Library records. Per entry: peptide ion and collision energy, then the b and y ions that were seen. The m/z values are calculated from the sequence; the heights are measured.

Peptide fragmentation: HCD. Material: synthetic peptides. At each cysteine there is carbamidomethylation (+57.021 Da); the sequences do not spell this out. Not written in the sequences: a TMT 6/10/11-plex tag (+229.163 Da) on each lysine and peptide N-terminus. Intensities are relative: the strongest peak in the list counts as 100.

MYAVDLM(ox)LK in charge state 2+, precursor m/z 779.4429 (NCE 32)
mass_to_charge 361.211; abundance 63; ann b1
mass_to_charge 376.276; abundance 48; ann y1
mass_to_charge 489.360; abundance 29; ann y2
mass_to_charge 524.274; abundance 46; ann b2
mass_to_charge 595.311; abundance 53; ann b3
mass_to_charge 636.395; abundance 8; ann y3
mass_to_charge 694.380; abundance 37; ann b4
mass_to_charge 749.479; abundance 28; ann y4
mass_to_charge 809.406; abundance 100; ann b5
mass_to_charge 864.506; abundance 13; ann y5
mass_to_charge 922.491; abundance 31; ann b6
mass_to_charge 963.575; abundance 10; ann y6
mass_to_charge 1034.612; abundance 11; ann y7
mass_to_charge 1069.526; abundance 10; ann b7
mass_to_charge 1182.610; abundance 7; ann b8
mass_to_charge 1197.675; abundance 16; ann y8

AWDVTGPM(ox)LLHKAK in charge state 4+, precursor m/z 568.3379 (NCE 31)
mass_to_charge 301.207; abundance 3; ann b1
mass_to_charge 314.548; abundance 9; ann y4^3+
mass_to_charge 352.243; abundance 4; ann y5^3+
mass_to_charge 376.276; abundance 4; ann y1
mass_to_charge 389.937; abundance 3; ann y6^3+
mass_to_charge 402.789; abundance 20; ann y3^2+
mass_to_charge 438.949; abundance 1; ann y7^3+
mass_to_charge 447.313; abundance 14; ann y2
mass_to_charge 471.318; abundance 100; ann y4^2+
mass_to_charge 487.287; abundance 3; ann b2
mass_to_charge 490.307; abundance 39; ann y9^3+
mass_to_charge 523.990; abundance 15; ann y10^3+
mass_to_charge 527.860; abundance 42; ann y5^2+
mass_to_charge 557.013; abundance 3; ann y11^3+
mass_to_charge 584.403; abundance 31; ann y6^2+
mass_to_charge 602.314; abundance 45; ann b3
mass_to_charge 608.680; abundance 7; ann b12^3+
mass_to_charge 632.359; abundance 1; ann b13^3+
mass_to_charge 657.920; abundance 8; ann y7^2+
mass_to_charge 701.382; abundance 34; ann b4
mass_to_charge 706.447; abundance 17; ann y8^2+
mass_to_charge 733.887; abundance 2; ann b11^2+
mass_to_charge 734.957; abundance 21; ann y9^2+
mass_to_charge 785.481; abundance 8; ann y10^2+
mass_to_charge 802.430; abundance 29; ann b5
mass_to_charge 804.571; abundance 1; ann y3
mass_to_charge 859.451; abundance 37; ann b6
mass_to_charge 941.630; abundance 1; ann y4
mass_to_charge 1103.539; abundance 5; ann b8
mass_to_charge 1216.623; abundance 2; ann b9
mass_to_charge 1329.707; abundance 2; ann b10

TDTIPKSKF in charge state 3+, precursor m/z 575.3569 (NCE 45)
mass_to_charge 166.086; abundance 5; ann y1
mass_to_charge 331.218; abundance 19; ann b1
mass_to_charge 446.245; abundance 100; ann b2
mass_to_charge 484.321; abundance 2; ann y4^2+
mass_to_charge 523.344; abundance 16; ann y2
mass_to_charge 532.847; abundance 51; ann y5^2+
mass_to_charge 547.292; abundance 86; ann b3
mass_to_charge 557.847; abundance 5; ann b6^2+
mass_to_charge 589.389; abundance 7; ann y6^2+
mass_to_charge 601.363; abundance 3; ann b7^2+
mass_to_charge 610.376; abundance 33; ann y3
mass_to_charge 639.913; abundance 9; ann y7^2+
mass_to_charge 660.377; abundance 42; ann b4
mass_to_charge 757.429; abundance 3; ann b5
mass_to_charge 967.634; abundance 4; ann y4
mass_to_charge 1064.687; abundance 19; ann y5
mass_to_charge 1393.846; abundance 2; ann y8

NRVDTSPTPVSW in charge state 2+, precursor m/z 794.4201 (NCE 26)
mass_to_charge 205.097; abundance 8; ann y1
mass_to_charge 292.129; abundance 37; ann y2
mass_to_charge 451.748; abundance 6; ann b6^2+
mass_to_charge 488.250; abundance 41; ann y4
mass_to_charge 500.314; abundance 2; ann b2
mass_to_charge 550.799; abundance 25; ann b8^2+
mass_to_charge 589.298; abundance 2; ann y5
mass_to_charge 599.325; abundance 10; ann b9^2+
mass_to_charge 648.859; abundance 100; ann b10^2+
mass_to_charge 686.351; abundance 12; ann y6
mass_to_charge 692.375; abundance 81; ann b11^2+
mass_to_charge 714.410; abundance 31; ann b4
mass_to_charge 773.383; abundance 6; ann y7
mass_to_charge 815.457; abundance 6; ann b5
mass_to_charge 874.430; abundance 8; ann y8
mass_to_charge 902.489; abundance 18; ann b6
mass_to_charge 1100.590; abundance 67; ann b8
mass_to_charge 1244.627; abundance 2; ann y11
mass_to_charge 1296.711; abundance 30; ann b10
mass_to_charge 1383.743; abundance 6; ann b11

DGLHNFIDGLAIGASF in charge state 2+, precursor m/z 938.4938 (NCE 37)
mass_to_charge 166.086; abundance 4; ann y1
mass_to_charge 253.118; abundance 9; ann y2
mass_to_charge 345.197; abundance 3; ann b1
mass_to_charge 402.219; abundance 2; ann b2
mass_to_charge 494.261; abundance 1; ann y5
mass_to_charge 515.303; abundance 10; ann b3
mass_to_charge 571.296; abundance 31; ann b8^2+
mass_to_charge 599.806; abundance 100; ann b9^2+
mass_to_charge 652.362; abundance 12; ann b4
mass_to_charge 656.348; abundance 21; ann b10^2+
mass_to_charge 691.867; abundance 16; ann b11^2+
mass_to_charge 766.405; abundance 9; ann b5
mass_to_charge 776.920; abundance 1; ann b13^2+
mass_to_charge 913.473; abundance 6; ann b6
mass_to_charge 1026.557; abundance 3; ann b7
mass_to_charge 1141.584; abundance 5; ann b8
mass_to_charge 1198.605; abundance 3; ann b9
mass_to_charge 1311.689; abundance 3; ann b10
mass_to_charge 1382.727; abundance 2; ann b11

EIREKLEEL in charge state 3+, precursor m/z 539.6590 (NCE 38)
mass_to_charge 132.102; abundance 31; ann y1
mass_to_charge 314.703; abundance 19; ann b3^2+
mass_to_charge 359.213; abundance 69; ann b1
mass_to_charge 379.224; abundance 12; ann b4^2+
mass_to_charge 472.297; abundance 19; ann b2
mass_to_charge 573.340; abundance 31; ann y7^2+
mass_to_charge 629.882; abundance 100; ann y8^2+